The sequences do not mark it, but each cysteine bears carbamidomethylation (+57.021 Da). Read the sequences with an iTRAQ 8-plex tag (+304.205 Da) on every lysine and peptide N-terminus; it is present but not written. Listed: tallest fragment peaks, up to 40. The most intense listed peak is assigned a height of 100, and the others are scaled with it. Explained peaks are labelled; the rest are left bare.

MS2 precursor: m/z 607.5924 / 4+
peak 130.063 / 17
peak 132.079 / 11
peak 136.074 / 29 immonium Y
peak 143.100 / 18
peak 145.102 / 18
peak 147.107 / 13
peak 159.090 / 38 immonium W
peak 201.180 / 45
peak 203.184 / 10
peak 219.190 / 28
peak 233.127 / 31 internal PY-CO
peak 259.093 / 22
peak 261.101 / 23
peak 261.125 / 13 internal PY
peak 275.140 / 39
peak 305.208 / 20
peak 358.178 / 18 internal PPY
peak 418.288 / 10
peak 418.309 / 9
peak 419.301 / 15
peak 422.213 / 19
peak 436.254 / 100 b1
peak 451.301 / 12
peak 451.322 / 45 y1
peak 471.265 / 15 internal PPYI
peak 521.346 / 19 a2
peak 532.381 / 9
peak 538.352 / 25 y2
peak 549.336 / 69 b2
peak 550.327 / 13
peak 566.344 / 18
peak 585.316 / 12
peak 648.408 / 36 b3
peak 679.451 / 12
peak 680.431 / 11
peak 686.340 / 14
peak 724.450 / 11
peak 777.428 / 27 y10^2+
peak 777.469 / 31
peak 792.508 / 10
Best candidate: MLVEPPYINTIQWSK [probable]
Modified residues: only the fixed ones; Elemental formula: C99[13C]14H179N25[15N]2O29S; Error: -3.6 ppm; Bond coverage: 6 of 14

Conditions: The material is from Arachis hypogaea. Sample conditions: run type: fraction series; material: shell; extract: high-pH reversed-phase peptide fraction; itraq channels: mixed treatment conditions. The proteins were cleaved with trypsin. The data come from TripleTOF 5600.